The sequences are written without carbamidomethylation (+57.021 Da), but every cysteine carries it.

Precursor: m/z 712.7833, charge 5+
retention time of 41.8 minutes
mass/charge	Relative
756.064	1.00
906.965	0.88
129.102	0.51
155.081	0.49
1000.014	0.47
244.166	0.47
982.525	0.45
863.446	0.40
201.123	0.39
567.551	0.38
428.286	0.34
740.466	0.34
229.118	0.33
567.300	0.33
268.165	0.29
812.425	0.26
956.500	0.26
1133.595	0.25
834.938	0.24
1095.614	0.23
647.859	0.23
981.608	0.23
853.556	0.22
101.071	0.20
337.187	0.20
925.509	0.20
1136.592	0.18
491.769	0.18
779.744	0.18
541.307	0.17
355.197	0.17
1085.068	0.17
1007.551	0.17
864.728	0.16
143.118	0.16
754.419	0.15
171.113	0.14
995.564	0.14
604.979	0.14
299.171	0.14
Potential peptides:
* VEGGVKGGQIGLQAPGLSVSGPQGHLESGSGKVTFPK 0.90
Chemical formula: C156H255N45O50
Theoretical neutral mass: 3558.8794 Da
Precursor mass error: +0.2 ppm
Cleavages seen: 16 of 36
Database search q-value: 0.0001
Source protein: Neuroblast differentiation-associated protein AHNAK (AHNAK, Q09666)
Protein's organism: Homo sapiens
Order not fixed by the main ion series: V1-E2, G3-Q9, G16-L17, P22-L26, S28-F35, P36-K37
Fragment annotation:
  756.064 y23^3
  906.965 y18^2
  129.102 y1-H2O
  155.081 int(PG)
  1000.014 y20^2
  244.166 y2
  982.525 b11
  863.446 y17^2
  201.123 a2
  229.118 b2
  268.165 int(PGL)
  812.425 b9
  956.500 y19^2
  1133.595 y23^2
  834.938 y16^2
  1095.614 b12
  647.859 b14^2
  101.071 Q immonium
  925.509 b10
  1136.592 y11
  491.769 b11^2
  779.744 y24^3
  355.197 int(PGLS)
  1085.068 y22^2
  1007.551 y10
  143.118 int(IG-CO)
  171.113 int(IG)
  604.979 y18^3
  299.171 int(GQI)

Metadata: The origin of the sample is Homo sapiens. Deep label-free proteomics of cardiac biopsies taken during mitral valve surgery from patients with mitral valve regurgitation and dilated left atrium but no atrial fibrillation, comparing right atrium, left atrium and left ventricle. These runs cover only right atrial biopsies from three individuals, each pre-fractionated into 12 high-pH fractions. Proteins were digested with trypsin. Instrument used: Q Exactive. Fragmentation used: HCD.